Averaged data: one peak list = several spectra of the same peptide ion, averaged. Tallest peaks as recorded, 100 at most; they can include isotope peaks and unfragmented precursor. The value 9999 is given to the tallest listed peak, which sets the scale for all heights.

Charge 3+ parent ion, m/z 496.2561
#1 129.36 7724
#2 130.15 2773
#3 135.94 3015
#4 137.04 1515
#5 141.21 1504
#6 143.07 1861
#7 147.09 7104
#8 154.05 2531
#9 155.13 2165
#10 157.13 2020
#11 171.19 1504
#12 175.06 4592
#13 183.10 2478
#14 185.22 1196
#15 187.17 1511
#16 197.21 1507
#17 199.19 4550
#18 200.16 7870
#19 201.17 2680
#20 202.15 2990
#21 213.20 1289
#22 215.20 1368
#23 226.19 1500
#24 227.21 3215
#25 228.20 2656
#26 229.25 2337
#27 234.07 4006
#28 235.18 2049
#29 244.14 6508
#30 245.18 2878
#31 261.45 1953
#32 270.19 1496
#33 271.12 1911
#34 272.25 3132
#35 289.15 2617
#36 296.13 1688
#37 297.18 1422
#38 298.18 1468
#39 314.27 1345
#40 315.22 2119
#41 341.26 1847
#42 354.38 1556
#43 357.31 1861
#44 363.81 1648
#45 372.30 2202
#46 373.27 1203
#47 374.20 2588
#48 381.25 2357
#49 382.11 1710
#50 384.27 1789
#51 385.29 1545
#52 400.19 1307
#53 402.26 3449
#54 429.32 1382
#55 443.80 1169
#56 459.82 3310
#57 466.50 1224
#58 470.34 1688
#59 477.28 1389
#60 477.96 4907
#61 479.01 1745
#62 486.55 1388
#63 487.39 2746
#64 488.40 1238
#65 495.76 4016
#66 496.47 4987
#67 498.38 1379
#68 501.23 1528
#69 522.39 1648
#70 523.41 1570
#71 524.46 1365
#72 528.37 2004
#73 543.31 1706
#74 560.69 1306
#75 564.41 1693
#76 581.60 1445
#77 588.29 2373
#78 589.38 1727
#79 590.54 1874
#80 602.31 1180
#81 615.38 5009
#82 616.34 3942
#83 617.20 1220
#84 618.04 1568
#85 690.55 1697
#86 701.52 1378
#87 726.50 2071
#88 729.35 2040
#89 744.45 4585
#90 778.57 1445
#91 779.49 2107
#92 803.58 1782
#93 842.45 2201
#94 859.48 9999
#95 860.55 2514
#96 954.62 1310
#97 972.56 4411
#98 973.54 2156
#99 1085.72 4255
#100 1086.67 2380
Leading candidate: SSNILLDESFHPK (99%)
Molecular formula: C66H103N17O22; Matched intensity: 32%; Bonds covered: 10 of 12; Order taken from the database: P12-K13
Fragment assignments: 147.09 y1 or a2, 157.13 b2-H2O, 175.06 b2, 226.19 y2-H2O, 227.21 y2-NH3, 244.14 y2, 271.12 b3-H2O, 289.15 b3, 372.30 b7++, 381.25 y3, 384.27 b4-H2O, 402.26 b4, 528.37 y4, 543.31 y9++, 615.38 y5, 744.45 y6, 859.48 y7, 860.55 y7 13C, 972.56 y8, 973.54 y8 13C, 1085.72 y9, 1086.67 y9 13C

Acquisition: organism=Zea mays. For these spectra the fragmentation method was HCD. Low-resolution MS/MS; allow 0.5 m/z on fragment masses.